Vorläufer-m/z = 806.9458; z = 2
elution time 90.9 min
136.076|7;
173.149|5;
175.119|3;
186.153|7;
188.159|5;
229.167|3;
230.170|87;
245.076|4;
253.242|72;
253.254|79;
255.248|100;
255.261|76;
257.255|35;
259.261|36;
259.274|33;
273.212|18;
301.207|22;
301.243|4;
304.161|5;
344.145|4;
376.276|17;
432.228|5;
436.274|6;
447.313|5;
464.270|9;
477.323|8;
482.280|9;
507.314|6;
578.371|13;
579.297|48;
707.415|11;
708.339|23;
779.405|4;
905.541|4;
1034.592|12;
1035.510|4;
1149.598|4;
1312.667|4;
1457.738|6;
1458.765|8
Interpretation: [TMT6plex]-AYN[Deamidated]EVVETTK[TMT6plex] (confidence 99%)
Molecular formula: C66[13C]8H119N13[15N]2O24 | Monoisotopic mass: 1611.8761 Da | Explained intensity: 36% | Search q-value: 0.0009 | From protein: VWFD domain-containing protein (MGAL_10B075027, A0A8B6DL53) | Position in protein: 876-885 | Protein's organism: Mytilus galloprovincialis | Stretches of unproven order: none
Peak assignments:
136.076 imm Y
230.170 whole tag
273.212 a1
301.207 b1
344.145 int(N[Deamidated]EV)
376.276 y1
436.274 a2
464.270 b2
477.323 y2
578.371 y3
579.297 b3
707.415 y4
708.339 b4
1034.592 y7
1035.510 b7

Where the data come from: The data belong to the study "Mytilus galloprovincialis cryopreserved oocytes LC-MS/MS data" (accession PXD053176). The sample is from Mytilus galloprovincialis. Sample conditions: material: oocytes; multiplexed conditions: seawater control, DMSO 1.5 M, ethylene glycol 1.5 M, each cryoprotectant with flash freezing or monitored slow freezing; fraction: 2. The digest was prepared with trypsin. The instrument used was LTQ Orbitrap Elite.